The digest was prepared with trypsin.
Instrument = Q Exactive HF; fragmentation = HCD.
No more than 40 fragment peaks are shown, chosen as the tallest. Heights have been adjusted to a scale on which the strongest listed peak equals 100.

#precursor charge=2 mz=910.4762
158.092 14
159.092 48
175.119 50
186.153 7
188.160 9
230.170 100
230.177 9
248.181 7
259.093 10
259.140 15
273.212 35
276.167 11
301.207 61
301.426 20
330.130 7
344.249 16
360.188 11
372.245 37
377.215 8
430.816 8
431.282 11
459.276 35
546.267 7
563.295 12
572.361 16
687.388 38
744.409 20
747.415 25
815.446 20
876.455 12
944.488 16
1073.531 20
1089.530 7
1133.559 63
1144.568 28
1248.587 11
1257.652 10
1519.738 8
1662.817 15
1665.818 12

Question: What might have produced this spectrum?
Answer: (tmt)-AASLDGAEEALWTTR, 99%

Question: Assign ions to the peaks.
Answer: y1-NH3 at 158.092; Imm-W at 159.092; y1 at 175.119; cleaved tag at 230.170; int EE at 259.093; y2-NH3 at 259.140; a1 at 273.212; y2 at 276.167; b1 at 301.207; int AEE at 330.130; a2 at 344.249; y3-NH3 at 360.188; b2 at 372.245; y3 at 377.215; a3 at 431.282; b3 at 459.276; y4-NH3 at 546.267; y4 at 563.295; b4 at 572.361; b5 at 687.388; b6 at 744.409; y6 at 747.415; b7 at 815.446; y7 at 876.455; b8 at 944.488; b9 at 1073.531; y10 at 1133.559; b10 at 1144.568; y11 at 1248.587; b11 at 1257.652; y14 at 1519.738

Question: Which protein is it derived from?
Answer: Long-chain-fatty-acid--CoA ligase ACSBG1 (Acsbg1, Q99PU5), residues 68 to 82.

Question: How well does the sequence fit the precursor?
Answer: The calculated value is m/z 910.4730, and the resulting error is +3.5 ppm.

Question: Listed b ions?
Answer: b1, b2, b3, b4, b5, b6, b7, b8, b9, b10 and b11.